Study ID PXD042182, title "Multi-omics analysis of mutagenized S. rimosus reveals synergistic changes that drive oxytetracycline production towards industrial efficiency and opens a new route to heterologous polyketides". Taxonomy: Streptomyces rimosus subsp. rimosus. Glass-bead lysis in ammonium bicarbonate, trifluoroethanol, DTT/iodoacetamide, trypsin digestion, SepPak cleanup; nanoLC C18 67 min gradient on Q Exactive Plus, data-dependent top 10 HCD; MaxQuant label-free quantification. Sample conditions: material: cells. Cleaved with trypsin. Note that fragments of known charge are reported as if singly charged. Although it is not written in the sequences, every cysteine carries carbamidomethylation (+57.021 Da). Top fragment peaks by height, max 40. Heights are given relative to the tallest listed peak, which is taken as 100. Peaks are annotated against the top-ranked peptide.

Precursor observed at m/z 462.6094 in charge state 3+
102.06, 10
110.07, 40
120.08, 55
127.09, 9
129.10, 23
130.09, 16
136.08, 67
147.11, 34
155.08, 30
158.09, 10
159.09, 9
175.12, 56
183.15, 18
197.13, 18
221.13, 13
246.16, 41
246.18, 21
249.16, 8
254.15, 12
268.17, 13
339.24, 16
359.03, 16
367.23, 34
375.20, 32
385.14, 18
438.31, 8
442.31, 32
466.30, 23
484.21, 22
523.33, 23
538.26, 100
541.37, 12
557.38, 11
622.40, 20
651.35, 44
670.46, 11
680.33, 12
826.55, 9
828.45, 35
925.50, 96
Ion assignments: 175.12 is y1+ +R | 246.16 is y2+ +A | 375.20 is y3+ +E | 538.26 is y4+ +Y | 651.35 is y5+ +I | 197.13 is b2+ +VP | 367.23 is b4+ +LG | 466.30 is b5+ +V | 622.40 is b7+ +VG | 158.09 is y1-NH3+ | 339.24 is a4+ | 438.31 is a5+ | 268.17 is int. PLG | 523.33 is int. PLGVVG | 102.06 is immonium E | 136.08 is immonium Y
Putative IDs:
1. VPLGVVGIIYEAR - 0.99
Mods: none
Chemical formula: C65H108N16O17
Precursor error: -1.1 ppm
Bonds covered: 9 of 12
Protein match: Gamma-glutamyl phosphate reductase (proA3, A0ABY3ZBM5)
Protein positions: 119-131
Taxon: Streptomyces rimosus
Measured neutral mass: 1384.806 Da
Residues whose order the peaks leave open: V1-P2, L3-G4, V6-G7